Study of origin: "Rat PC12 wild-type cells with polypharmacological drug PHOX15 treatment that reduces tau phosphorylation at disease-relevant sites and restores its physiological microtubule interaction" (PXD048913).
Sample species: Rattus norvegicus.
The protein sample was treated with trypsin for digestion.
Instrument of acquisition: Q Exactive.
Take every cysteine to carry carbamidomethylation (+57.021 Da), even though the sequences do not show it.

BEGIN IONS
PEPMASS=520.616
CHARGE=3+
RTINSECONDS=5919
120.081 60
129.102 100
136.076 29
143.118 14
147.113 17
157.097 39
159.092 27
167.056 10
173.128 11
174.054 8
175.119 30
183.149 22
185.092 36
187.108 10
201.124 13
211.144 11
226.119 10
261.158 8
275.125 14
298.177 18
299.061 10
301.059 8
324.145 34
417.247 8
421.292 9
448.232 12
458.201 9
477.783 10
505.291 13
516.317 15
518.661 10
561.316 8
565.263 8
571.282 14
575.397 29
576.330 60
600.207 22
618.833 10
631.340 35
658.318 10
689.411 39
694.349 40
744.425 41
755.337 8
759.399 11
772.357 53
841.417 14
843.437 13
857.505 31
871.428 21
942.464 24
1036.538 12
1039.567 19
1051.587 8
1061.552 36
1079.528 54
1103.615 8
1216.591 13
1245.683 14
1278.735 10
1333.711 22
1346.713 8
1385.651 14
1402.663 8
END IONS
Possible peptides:
* (carb)-REELSNVLAAMRK (35%)
* another sequence or form (65%)
Precursor neutral mass: 1558.826 Da
Explained peaks: 147.113: y1 | 505.291: y4 | 576.330: y5 | 689.411: y6 | 458.201: b3 | 571.282: b4 | 658.318: b5 | 772.357: b6 | 871.428: b7 | 129.102: y1-H2O | 755.337: b6-NH3 | 843.437: a7